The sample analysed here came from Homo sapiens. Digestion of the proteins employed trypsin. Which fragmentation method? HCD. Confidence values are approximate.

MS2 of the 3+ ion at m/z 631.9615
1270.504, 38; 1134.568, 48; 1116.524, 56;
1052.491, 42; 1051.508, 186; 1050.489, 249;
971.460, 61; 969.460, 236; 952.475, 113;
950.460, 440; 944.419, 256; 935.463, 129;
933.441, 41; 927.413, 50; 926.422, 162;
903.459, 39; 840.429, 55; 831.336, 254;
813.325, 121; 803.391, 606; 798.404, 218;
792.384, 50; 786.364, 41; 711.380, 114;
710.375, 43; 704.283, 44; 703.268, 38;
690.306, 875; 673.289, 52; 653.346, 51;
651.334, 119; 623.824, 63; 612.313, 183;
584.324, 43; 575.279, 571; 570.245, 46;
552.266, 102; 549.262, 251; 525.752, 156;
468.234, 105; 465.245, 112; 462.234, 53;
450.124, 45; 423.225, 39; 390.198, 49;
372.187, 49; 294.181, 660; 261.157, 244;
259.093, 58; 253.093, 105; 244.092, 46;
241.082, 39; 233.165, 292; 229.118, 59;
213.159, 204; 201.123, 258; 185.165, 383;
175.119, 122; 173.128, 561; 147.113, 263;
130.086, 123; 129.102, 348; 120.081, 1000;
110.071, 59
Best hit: TVEEEDQIFLDGQENK [near certain, 99%]
Chemical formula: C80H124N20O33
Matched intensity: 55%
Precursor neutral mass: 1892.863 Da
Annotated peaks:
1270.504, 38 "?"; 1134.568, 48 "?"; 1116.524, 56 "?";
1052.491, 42 "?"; 1051.508, 186 "?"; 1050.489, 249 "?";
971.460, 61 "?"; 969.460, 236 "?"; 952.475, 113 "?";
950.460, 440 "y8"; 944.419, 256 "b8"; 935.463, 129 "?";
933.441, 41 "?"; 927.413, 50 "?"; 926.422, 162 "?";
903.459, 39 "?"; 840.429, 55 "?"; 831.336, 254 "b7";
813.325, 121 "b7-H2O"; 803.391, 606 "y7"; 798.404, 218 "?";
792.384, 50 "?"; 786.364, 41 "y7-NH3"; 711.380, 114 "?";
710.375, 43 "?"; 704.283, 44 "?"; 703.268, 38 "?";
690.306, 875 "y6"; 673.289, 52 "?"; 653.346, 51 "?";
651.334, 119 "?"; 623.824, 63 "?"; 612.313, 183 "?";
584.324, 43 "?"; 575.279, 571 "y5"; 570.245, 46 "b5-H2O";
552.266, 102 "?"; 549.262, 251 "?"; 525.752, 156 "?";
468.234, 105 "?"; 465.245, 112 "?"; 462.234, 53 "?";
450.124, 45 "?"; 423.225, 39 "?"; 390.198, 49 "y3";
372.187, 49 "y3-H2O"; 294.181, 660 "?"; 261.157, 244 "y2";
259.093, 58 "int. EE"; 253.093, 105 "?"; 244.092, 46 "int. DQ";
241.082, 39 "int. EE-H2O"; 233.165, 292 "?"; 229.118, 59 "int. VE";
213.159, 204 "?"; 201.123, 258 "b2"; 185.165, 383 "?";
175.119, 122 "?"; 173.128, 561 "a2"; 147.113, 263 "y1";
130.086, 123 "y1-NH3"; 129.102, 348 "y1-H2O"; 120.081, 1000 "imm. F";
110.071, 59 "?"